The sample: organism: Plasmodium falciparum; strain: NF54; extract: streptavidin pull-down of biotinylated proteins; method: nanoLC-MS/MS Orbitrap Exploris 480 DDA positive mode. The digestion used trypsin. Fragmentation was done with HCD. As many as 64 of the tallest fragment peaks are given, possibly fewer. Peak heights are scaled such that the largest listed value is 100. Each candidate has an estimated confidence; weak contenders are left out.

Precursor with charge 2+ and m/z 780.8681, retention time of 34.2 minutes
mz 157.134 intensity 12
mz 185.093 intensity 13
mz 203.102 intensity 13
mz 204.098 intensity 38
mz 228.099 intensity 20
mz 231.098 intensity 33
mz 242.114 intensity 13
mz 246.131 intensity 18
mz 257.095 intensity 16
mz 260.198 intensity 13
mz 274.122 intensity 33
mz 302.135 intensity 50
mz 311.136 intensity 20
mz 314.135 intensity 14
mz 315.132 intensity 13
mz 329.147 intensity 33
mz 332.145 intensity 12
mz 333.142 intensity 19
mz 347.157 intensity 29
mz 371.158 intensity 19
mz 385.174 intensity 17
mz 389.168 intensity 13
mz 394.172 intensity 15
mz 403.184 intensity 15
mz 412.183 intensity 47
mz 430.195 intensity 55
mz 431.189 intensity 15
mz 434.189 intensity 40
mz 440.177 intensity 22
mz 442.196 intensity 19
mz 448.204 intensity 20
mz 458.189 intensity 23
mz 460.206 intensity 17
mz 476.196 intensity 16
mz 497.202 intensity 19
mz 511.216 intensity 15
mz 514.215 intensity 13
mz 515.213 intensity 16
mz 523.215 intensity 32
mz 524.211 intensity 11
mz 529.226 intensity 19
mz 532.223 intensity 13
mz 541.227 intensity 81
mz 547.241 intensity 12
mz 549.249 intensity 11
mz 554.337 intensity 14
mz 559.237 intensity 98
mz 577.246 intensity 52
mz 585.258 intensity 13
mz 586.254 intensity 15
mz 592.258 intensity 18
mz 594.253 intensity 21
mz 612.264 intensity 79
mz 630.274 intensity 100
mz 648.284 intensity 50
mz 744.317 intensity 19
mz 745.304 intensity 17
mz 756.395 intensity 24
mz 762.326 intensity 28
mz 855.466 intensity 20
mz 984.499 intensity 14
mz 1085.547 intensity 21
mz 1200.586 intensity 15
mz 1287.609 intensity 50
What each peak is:
m/z 1287.609: y11
m/z 274.122: b2
m/z 756.395: y6
m/z 1085.547: y9
m/z 855.466: y7
m/z 246.131: a2
m/z 1200.586: y10
m/z 554.337: y4
m/z 984.499: y8
m/z 260.198: y2
Peptide candidates:
- LC(cam)SDTEVSDFFIK: 0.90
Formula: C69H105N15O24S; Precursor mass error: +2.5 ppm; Cleavages seen: 8 of 12